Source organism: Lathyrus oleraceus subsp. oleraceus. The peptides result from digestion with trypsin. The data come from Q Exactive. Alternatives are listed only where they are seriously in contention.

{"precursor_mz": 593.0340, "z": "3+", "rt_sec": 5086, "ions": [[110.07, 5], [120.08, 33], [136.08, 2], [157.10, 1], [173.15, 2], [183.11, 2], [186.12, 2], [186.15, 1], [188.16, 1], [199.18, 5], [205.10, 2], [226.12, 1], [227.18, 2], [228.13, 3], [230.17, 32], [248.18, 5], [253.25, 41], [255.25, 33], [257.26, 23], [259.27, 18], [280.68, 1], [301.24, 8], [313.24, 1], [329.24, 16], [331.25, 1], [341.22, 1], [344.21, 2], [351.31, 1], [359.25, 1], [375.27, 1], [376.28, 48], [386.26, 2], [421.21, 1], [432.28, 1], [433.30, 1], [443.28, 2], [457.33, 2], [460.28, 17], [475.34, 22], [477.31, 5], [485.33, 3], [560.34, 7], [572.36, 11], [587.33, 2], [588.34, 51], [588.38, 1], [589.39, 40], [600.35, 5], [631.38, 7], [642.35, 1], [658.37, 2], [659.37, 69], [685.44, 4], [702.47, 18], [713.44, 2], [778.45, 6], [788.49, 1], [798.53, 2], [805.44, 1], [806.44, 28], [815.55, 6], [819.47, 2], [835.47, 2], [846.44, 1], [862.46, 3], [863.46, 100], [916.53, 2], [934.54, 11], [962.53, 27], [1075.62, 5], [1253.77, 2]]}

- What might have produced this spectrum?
  [TMT6plex]-VMQAFGVLLNVK[TMT6plex] (0.99)

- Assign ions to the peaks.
  120.08 is F immonium; 157.10 is int(GV); 199.18 is int(LL-CO); 205.10 is int(FG); 227.18 is int(LL); 228.13 is int(LN); 230.17 is whole tag; 301.24 is a1; 329.24 is b1; 341.22 is int(LLN); 359.25 is y1-NH3; 376.28 is y1; 432.28 is a2; 457.33 is y2-H2O; 460.28 is b2; 475.34 is y2; 560.34 is a3; 572.36 is y3-NH3; 588.34 is b3; 589.39 is y3; 631.38 is a4; 642.35 is b4-NH3; 659.37 is b4; 685.44 is y4-NH3; 702.47 is y4; 778.45 is a5; 798.53 is y5-NH3; 806.44 is b5; 815.55 is y5; 835.47 is a6; 846.44 is b6-NH3; 863.46 is b6; 934.54 is a7; 962.53 is b7; 1075.62 is b8

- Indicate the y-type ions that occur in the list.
  y1, y2, y3, y4 and y5.